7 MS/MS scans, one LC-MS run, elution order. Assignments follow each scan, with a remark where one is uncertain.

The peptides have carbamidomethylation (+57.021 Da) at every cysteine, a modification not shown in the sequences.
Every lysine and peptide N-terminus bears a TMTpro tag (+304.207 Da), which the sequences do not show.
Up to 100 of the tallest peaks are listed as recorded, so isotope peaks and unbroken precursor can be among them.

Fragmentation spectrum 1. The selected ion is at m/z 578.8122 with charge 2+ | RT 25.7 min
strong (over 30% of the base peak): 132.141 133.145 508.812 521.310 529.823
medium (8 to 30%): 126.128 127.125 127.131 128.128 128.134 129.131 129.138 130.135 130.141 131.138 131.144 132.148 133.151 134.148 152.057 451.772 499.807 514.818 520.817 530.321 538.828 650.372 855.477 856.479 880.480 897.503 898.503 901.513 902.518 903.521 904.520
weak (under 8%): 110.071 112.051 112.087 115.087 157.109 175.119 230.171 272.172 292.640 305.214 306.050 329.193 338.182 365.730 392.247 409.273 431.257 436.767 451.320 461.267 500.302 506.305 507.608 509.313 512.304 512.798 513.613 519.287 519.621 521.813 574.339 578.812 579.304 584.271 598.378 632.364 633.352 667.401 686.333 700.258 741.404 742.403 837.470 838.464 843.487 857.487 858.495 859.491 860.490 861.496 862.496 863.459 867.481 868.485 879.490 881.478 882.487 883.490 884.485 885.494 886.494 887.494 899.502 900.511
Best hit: SS(ph)LRGPR - strong, 95%
Modified residues: phosphorylation on S2 | Elemental formula: C39[13C]7H83N14[15N]2O16P | Source protein: Segment polarity protein dishevelled homolog DVL-3 (DVL3, Q92997) | Organism: Homo sapiens | Observed mass: 1155.610 Da
Fragment ions:
R-NH3 immonium	112.087
reporter ion	126.128
reporter ion	127.125
reporter ion	127.131
reporter ion	128.128
reporter ion	128.134
reporter ion	129.131
reporter ion	129.138
reporter ion	130.135
reporter ion	130.141
reporter ion	131.138
reporter ion	131.144
reporter ion	132.141
reporter ion	132.148
reporter ion	133.145
reporter ion	133.151
reporter ion	134.148
y1-H2O	157.109
y1	175.119
y2	272.172
whole tag	305.214
y3	329.193
b4-H3PO4(2+)	365.730
b1	392.247
b2-H3PO4	461.267
parent-H3PO4(2+)	529.823
parent-H3PO4(2+) 13C	530.321
parent(2+)	578.812
y5	598.378
y6-H3PO4	667.401

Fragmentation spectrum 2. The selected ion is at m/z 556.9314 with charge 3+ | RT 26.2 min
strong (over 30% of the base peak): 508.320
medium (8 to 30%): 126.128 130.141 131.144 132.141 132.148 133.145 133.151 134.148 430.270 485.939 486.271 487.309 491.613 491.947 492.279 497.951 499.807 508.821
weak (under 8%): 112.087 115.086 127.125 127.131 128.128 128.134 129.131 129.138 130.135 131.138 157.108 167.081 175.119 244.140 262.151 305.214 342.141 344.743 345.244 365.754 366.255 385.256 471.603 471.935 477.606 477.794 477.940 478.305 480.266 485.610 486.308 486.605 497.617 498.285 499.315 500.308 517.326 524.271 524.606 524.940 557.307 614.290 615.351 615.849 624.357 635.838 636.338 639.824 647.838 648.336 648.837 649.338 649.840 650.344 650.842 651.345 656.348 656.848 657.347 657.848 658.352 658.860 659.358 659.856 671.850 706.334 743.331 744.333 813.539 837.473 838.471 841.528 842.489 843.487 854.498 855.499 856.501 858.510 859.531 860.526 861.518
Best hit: LRRES(ph)SVDS(ph)R - strong, 85%
Modified residues: phosphorylation on S5 and phosphorylation on S9 | Elemental formula: C55[13C]7H112N20[15N]2O27P2 | Source protein: Tight junction protein ZO-3 (TJP3, O95049) | Organism: Homo sapiens | Observed mass: 1667.772 Da
Fragment ions:
R-NH3 immonium	112.087
reporter ion	126.128
reporter ion	127.125
reporter ion	127.131
reporter ion	128.128
reporter ion	128.134
reporter ion	129.131
reporter ion	129.138
reporter ion	130.135
reporter ion	130.141
reporter ion	131.138
reporter ion	131.144
reporter ion	132.141
reporter ion	132.148
reporter ion	133.145
reporter ion	133.151
reporter ion	134.148
y1-H2O	157.108
y1	175.119
y2-H3PO4	244.140
whole tag	305.214
b3(2+)	365.754
b3(2+) 13C	366.255
b4(2+)	430.270
parent-H3PO4(3+)	524.271
parent-H3PO4(3+) 13C	524.606
parent-H3PO4(3+) 13C2	524.940
b8-H3PO4(2+)	615.351
b8-H3PO4(2+) 13C	615.849
b4-H2O	841.528
b4	859.531
b4 13C	860.526

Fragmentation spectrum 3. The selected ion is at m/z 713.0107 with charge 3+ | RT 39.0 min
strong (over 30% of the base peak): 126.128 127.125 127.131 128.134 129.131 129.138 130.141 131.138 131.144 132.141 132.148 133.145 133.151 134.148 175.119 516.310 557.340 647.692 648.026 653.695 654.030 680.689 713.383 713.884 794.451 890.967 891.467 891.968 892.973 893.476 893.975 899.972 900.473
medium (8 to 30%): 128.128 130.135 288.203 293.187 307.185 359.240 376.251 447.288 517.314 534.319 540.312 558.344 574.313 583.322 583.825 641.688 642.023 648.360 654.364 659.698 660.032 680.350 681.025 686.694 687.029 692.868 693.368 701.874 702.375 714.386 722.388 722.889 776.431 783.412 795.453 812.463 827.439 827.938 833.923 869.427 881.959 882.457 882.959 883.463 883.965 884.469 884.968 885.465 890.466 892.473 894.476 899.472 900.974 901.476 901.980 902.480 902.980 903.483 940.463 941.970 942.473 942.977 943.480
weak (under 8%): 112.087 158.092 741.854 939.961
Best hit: AAS(ph)PYSQRPAS(ph)PTAIR - very strong, 98%
Modified residues: phosphorylation on S3 and phosphorylation on S11 | Elemental formula: C80[13C]7H144N24[15N]2O32P2 | Source protein: Plakophilin-4 (PKP4, Q99569) | Organism: Homo sapiens | Observed mass: 2136.010 Da
Fragment ions:
R-NH3 immonium	112.087
reporter ion	126.128
reporter ion	127.125
reporter ion	127.131
reporter ion	128.128
reporter ion	128.134
reporter ion	129.131
reporter ion	129.138
reporter ion	130.135
reporter ion	130.141
reporter ion	131.138
reporter ion	131.144
reporter ion	132.141
reporter ion	132.148
reporter ion	133.145
reporter ion	133.151
reporter ion	134.148
y1-NH3	158.092
y1	175.119
y2	288.203
y3	359.240
b1	376.251
b2	447.288
b3-H3PO4	516.310
b3-H3PO4 13C	517.314
y5-NH3	540.312
y5	557.340
y5 13C	558.344
b8-H3PO4(2+)	574.313
y11-H3PO4(2+)	583.322
y11-H3PO4(2+) 13C	583.825
parent-H3PO4(3+)	680.350
parent-H3PO4(3+) 13C	680.689
parent-H3PO4(3+) 13C2	681.025
b11-H3PO4(2+)	741.854
b5-H3PO4	776.431
y8-H3PO4	794.451
y8-H3PO4 13C	795.453

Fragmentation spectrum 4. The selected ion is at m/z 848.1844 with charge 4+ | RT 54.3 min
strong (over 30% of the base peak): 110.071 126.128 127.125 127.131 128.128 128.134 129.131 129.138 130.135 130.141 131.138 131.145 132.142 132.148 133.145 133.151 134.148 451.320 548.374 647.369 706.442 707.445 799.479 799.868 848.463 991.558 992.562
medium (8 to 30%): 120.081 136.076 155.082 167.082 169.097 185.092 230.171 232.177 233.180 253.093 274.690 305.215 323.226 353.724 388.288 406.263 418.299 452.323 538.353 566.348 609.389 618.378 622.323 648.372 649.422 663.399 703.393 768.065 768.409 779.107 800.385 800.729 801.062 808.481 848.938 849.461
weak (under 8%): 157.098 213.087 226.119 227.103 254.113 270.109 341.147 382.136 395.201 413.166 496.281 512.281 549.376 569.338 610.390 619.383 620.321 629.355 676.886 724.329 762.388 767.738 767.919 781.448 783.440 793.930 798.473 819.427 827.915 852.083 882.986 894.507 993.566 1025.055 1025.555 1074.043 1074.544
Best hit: TATS(ph)PKETVEEGVEHDPGMPASK - moderate, 65%; or TAT(ph)SPKETVEEGVEHDPGMPASK - very weak, 25%; or TATSPKET(ph)VEEGVEHDPGMPASK - very weak, 5%
Positional isomers that this scan does not fully resolve.
Source protein: Histone-lysine N-methyltransferase, H3 lysine-36 specific (NSD1, Q96L73) | Organism: Homo sapiens | Observed mass: 3388.708 Da
Fragment ions under the best match:
H immonium	110.071
reporter ion	126.128
reporter ion	127.125
reporter ion	127.131
reporter ion	128.128
reporter ion	128.134
reporter ion	129.131
reporter ion	129.138
reporter ion	130.135
reporter ion	130.141
reporter ion	131.138
reporter ion	131.145
reporter ion	132.142
reporter ion	132.148
reporter ion	133.145
reporter ion	133.151
reporter ion	134.148
int DPG	270.109
whole tag	305.215
y4(2+)	353.724
int EHD	382.136
b1	406.263
y1	451.320
y1 13C	452.323
y7(2+)	496.281
y2	538.353
y3	609.389
y3 13C	610.390
y9(2+)	622.323
b4-H3PO4	647.369
b4-H3PO4 13C	648.372
int KET	663.399
y4	706.442
y4 13C	707.445
b16(3+)	800.385
y6	894.507
y7	991.558
y7 13C	992.562
y7 13C2	993.566
b14-H3PO4(2+)	1025.055
b14-H3PO4(2+) 13C	1025.555
b14(2+)	1074.043
b14(2+) 13C	1074.544

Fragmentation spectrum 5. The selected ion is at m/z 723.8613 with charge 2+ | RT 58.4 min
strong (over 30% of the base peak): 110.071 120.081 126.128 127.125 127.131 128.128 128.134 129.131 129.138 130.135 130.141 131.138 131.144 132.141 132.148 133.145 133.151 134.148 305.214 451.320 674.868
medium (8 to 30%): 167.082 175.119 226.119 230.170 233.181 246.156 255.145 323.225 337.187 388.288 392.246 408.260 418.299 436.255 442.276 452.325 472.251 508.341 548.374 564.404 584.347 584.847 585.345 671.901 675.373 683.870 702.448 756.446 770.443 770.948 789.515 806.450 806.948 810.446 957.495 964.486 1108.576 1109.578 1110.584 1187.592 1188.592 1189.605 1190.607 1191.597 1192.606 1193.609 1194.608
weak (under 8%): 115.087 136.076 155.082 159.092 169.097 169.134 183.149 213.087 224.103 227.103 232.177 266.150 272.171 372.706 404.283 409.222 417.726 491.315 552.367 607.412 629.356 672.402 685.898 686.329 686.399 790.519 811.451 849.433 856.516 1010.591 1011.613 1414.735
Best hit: SPS(ph)WYGIPR - strong, 90%
Modified residues: phosphorylation on S3 | Elemental formula: C58[13C]7H97N14[15N]2O19P | Source protein: General transcription factor II-I (GTF2I, P78347) | Organism: Homo sapiens | Observed mass: 1445.708 Da
Fragment ions:
reporter ion	126.128
reporter ion	127.125
reporter ion	127.131
reporter ion	128.128
reporter ion	128.134
reporter ion	129.131
reporter ion	129.138
reporter ion	130.135
reporter ion	130.141
reporter ion	131.138
reporter ion	131.144
reporter ion	132.141
reporter ion	132.148
reporter ion	133.145
reporter ion	133.151
reporter ion	134.148
Y immonium	136.076
W immonium	159.092
y1	175.119
y2-NH3	255.145
y2	272.171
whole tag	305.214
b1	392.246
y4	442.276
parent-H3PO4(2+)	674.868
parent-H3PO4(2+) 13C	675.373
y8-H3PO4	957.495
b6-H3PO4	964.486

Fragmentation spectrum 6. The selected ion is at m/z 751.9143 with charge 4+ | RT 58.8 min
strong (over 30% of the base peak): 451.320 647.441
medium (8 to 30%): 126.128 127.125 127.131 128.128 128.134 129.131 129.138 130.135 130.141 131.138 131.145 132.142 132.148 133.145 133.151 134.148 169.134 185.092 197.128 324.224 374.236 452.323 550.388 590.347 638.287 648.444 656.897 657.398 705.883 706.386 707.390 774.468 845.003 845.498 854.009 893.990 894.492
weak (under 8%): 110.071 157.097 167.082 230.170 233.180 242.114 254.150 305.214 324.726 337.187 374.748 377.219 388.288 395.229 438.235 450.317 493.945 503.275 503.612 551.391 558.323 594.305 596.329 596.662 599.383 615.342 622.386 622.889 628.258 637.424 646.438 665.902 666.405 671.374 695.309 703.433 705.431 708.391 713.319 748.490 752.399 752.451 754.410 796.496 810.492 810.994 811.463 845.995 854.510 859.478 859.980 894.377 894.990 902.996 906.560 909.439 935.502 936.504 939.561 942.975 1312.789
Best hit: S(ph)PSGPVKS(ph)PPLSPVGTTPVK - strong, 95%
Modified residues: phosphorylation on S1 and phosphorylation on S8 | Elemental formula: C111[13C]21H223N25[15N]6O42P2 | Source protein: Ashwin (C2orf49, Q9BVC5) | Organism: Homo sapiens | Observed mass: 3003.628 Da
Fragment ions:
reporter ion	126.128
reporter ion	127.125
reporter ion	127.131
reporter ion	128.128
reporter ion	128.134
reporter ion	129.131
reporter ion	129.138
reporter ion	130.135
reporter ion	130.141
reporter ion	131.138
reporter ion	131.145
reporter ion	132.142
reporter ion	132.148
reporter ion	133.145
reporter ion	133.151
reporter ion	134.148
int VG	157.097
int PS-H2O	167.082
int PV-CO	169.134
int PS	185.092
int PV	197.128
int PSG	242.114
int GPV	254.150
whole tag	305.214
y3(2+)	324.224
y3(2+) 13C	324.726
y4(2+)	374.748
int PPLS	395.229
int PSGPV	438.235
y1	451.320
y1 13C	452.323
y2	550.388
y2 13C	551.391
b3-H3PO4	558.323
b4-H3PO4	615.342
b7-H3PO4(2+)	622.386
b7-H3PO4(2+) 13C	622.889
b3-H2O	638.287
y3	647.441
y3 13C	648.444
b7(2+)	671.374
b4-H2O	695.309
b8-H3PO4(2+)	705.883
b8-H3PO4(2+) 13C	706.386
b4	713.319
y4	748.490
b9-H3PO4(2+)	754.410
b6-H3PO4	811.463
b11-H3PO4(2+)	859.478
b11-H3PO4(2+) 13C	859.980
b12-H3PO4(2+)	902.996
y6	906.560
b6	909.439
b12-H2O(2+)	942.975

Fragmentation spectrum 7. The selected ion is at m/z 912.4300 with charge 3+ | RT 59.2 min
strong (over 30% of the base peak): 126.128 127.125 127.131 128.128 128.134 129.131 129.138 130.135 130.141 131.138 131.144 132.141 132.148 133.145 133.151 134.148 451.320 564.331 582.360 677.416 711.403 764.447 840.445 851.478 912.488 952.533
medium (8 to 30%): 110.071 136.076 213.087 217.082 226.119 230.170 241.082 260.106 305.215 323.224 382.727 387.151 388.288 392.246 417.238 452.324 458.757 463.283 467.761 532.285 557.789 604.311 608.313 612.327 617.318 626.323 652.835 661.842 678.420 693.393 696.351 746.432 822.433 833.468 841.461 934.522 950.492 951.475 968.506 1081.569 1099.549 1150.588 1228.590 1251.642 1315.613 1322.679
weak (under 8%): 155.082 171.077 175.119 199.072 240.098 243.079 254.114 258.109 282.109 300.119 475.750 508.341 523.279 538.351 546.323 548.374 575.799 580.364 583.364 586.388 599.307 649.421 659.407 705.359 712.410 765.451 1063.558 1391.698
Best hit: SATLSSTES(ph)TASEMQEEMK - strong, 85%; or SATLSST(ph)ESTASEMQEEMK - very weak, 5%; or SATLSSTEST(ph)ASEMQEEMK - very weak, 5%
Positional isomers that this scan does not fully resolve.
Modified residues: phosphorylation on S9 | Elemental formula: C96[13C]14H186N23[15N]4O46PS2 | Source protein: A-kinase anchor protein 12 (AKAP12, Q02952) | Organism: Homo sapiens | Observed mass: 2734.268 Da
Fragment ions under the best match:
reporter ion	126.128
reporter ion	127.125
reporter ion	127.131
reporter ion	128.128
reporter ion	128.134
reporter ion	129.131
reporter ion	129.138
reporter ion	130.135
reporter ion	130.141
reporter ion	131.138
reporter ion	131.144
reporter ion	132.141
reporter ion	132.148
reporter ion	133.145
reporter ion	133.151
reporter ion	134.148
int SE-H2O	199.072
int SE	217.082
int QE-H2O	240.098
int QE	258.109
int MQ	260.106
whole tag	305.215
int QEE	387.151
b1	392.246
y1	451.320
y1 13C	452.324
b2	463.283
y5-H2O(2+)	475.750
b3-H2O	546.323
b3	564.331
y2	582.360
y2 13C	583.364
a4	649.421
b4-H2O	659.407
b4	677.416
b4 13C	678.420
y3-H2O	693.393
y3	711.403
y3 13C	712.410
b5-H2O	746.432
b5	764.447
b5 13C	765.451
y4-H2O	822.433
b6-H2O	833.468
y4	840.445
b6	851.478
b7-H2O	934.522
y5-H2O	950.492
y5-NH3	951.475
b7	952.533
y5	968.506
b8-H2O	1063.558
b8	1081.569
y6	1099.549
b9-H3PO4	1150.588
y7	1228.590
b10-H3PO4	1251.642
y8	1315.613
b11-H3PO4	1322.679

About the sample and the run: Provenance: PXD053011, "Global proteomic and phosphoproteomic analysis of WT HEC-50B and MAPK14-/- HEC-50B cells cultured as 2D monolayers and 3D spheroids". Organism: Homo sapiens. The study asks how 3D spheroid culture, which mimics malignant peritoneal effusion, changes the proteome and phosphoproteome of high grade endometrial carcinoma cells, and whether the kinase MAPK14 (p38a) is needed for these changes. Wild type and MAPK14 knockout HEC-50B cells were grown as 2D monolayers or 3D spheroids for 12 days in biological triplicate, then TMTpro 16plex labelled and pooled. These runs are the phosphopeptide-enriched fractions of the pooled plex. Sample details: strain: HEC-50B; material: cells; time: 12 days culture; extract: phosphopeptides (Fe-NTA enrichment); mixed conditions: wild type and MAPK14 knockout, 2D monolayer and 3D spheroid; fraction: 1. Digestion enzyme: trypsin. MS instrument: Orbitrap Exploris 480 | fragmentation: HCD.